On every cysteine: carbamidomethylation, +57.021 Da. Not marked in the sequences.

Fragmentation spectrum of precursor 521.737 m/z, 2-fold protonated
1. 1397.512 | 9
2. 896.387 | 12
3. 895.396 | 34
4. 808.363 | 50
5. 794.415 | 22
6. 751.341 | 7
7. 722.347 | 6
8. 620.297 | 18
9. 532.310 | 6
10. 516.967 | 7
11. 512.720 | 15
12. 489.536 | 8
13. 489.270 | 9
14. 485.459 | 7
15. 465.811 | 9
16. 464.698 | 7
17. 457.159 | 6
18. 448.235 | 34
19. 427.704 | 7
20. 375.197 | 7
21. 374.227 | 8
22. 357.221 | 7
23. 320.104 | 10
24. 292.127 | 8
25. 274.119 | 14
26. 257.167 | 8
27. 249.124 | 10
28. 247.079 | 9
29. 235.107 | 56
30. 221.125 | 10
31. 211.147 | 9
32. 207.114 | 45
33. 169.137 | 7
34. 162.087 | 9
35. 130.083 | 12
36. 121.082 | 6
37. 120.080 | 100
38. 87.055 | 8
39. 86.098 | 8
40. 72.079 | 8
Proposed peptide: FSGMMDNIK
Probability: 99%
Also possible: nothing close
Matched intensity: 61%
Bond coverage: 5 of 8
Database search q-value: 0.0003
Source protein: Arsenic ABC transporter ATPase (arsA, I3R2E6)
Position in protein: 248-256
Species: Haloferax mediterranei
Measured neutral mass: 1041.459 Da
Residues the ladder does not order: D6-K9
Peak assignments: 86.098 L/I immonium; 87.055 N immonium; 120.080 F immonium; 121.082 F immonium isotope; 130.083 y1-NH3; 207.114 a2; 235.107 b2; 274.119 b3-H2O; 292.127 b3; 320.104 GMM internal; 489.270 y4; 620.297 y5; 751.341 y6; 808.363 y7; 895.396 y8

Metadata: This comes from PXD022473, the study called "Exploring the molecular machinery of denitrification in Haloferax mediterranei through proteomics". Taxon: Haloferax mediterranei ATCC 33500. Sample details: strain: R-4 (ATCC 33500); material: membrane fraction (detergent micelles); genotype: wild type; treatment: anaerobic with 50 mM nitrate (denitrifying); time: 6 days anaerobic incubation; medium: 20% salt water with 0.5% yeast extract; extract: Triton X-100 solubilised membrane proteins; method: reversed-phase peptide LC, positive ESI QTOF, Auto MS/MS. The peptides come from proteins digested with trypsin. Peptide fragmentation: CID.